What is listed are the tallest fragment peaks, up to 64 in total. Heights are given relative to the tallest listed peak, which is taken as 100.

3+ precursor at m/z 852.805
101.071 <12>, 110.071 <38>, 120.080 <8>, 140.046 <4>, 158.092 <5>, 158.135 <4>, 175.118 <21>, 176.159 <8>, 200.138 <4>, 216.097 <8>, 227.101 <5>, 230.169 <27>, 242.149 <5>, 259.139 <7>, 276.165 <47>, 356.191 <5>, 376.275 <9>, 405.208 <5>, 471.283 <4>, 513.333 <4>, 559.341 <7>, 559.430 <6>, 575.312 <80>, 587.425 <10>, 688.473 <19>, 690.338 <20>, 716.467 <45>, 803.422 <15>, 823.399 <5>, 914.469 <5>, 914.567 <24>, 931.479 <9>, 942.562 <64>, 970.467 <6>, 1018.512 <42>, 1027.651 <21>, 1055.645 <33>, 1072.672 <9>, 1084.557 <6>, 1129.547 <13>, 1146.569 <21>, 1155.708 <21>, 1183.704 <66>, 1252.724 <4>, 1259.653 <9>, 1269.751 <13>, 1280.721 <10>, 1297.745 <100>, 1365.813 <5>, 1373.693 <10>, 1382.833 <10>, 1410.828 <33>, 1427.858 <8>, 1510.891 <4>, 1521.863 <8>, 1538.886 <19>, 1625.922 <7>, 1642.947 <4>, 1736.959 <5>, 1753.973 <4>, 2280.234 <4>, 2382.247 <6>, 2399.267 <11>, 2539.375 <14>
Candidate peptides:
1. (+229.16)-K(+229.16)EPELQNLQSQIDGLETR (99%)
PTMs: a TMT 6/10/11-plex tag on the N-terminus and a TMT 6/10/11-plex tag on K1
Molecular formula: C104[13C]8H188N28[15N]2O37
Calculated mass: 2555.3961 Da
Intensity explained: 83%
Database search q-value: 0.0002
Order taken from the database: P3-E4, G14-L15
What each peak is: 175.118 y1+ | 276.165 y2+ | 405.208 y3+ | 575.312 y5+ | 690.338 y6+ | 803.422 y7+ | 931.479 y8+ | 1018.512 y9+ | 1146.569 y10+ | 1259.653 y11+ | 1373.693 y12+ | 587.425 b1+ | 716.467 b2+ | 942.562 b4+ | 1055.645 b5+ | 1183.704 b6+ | 1297.745 b7+ | 1410.828 b8+ | 1538.886 b9+ | 1625.922 b10+ | 1753.973 b11+ | 158.092 y1-NH3+ | 259.139 y2-NH3+ | 1129.547 y10-NH3+ | 1280.721 b7-NH3+ | 1521.863 b9-NH3+ | 1736.959 b11-NH3+ | 559.430 a1+ | 688.473 a2+ | 914.567 a4+ | 1027.651 a5+ | 1155.708 a6+ | 1269.751 a7+ | 1382.833 a8+ | 1510.891 a9+ | 216.097 int QS | 227.101 int EP | 242.149 int LQ | 356.191 int LQN | 101.071 imm Q | 230.169 whole tag

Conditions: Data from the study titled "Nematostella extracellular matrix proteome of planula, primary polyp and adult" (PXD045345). Biological source: Nematostella vectensis. Recorded for this sample: material: decellularized mesoglea (extracellular matrix). The protease used was trypsin. The mass spectrometer was Q Exactive.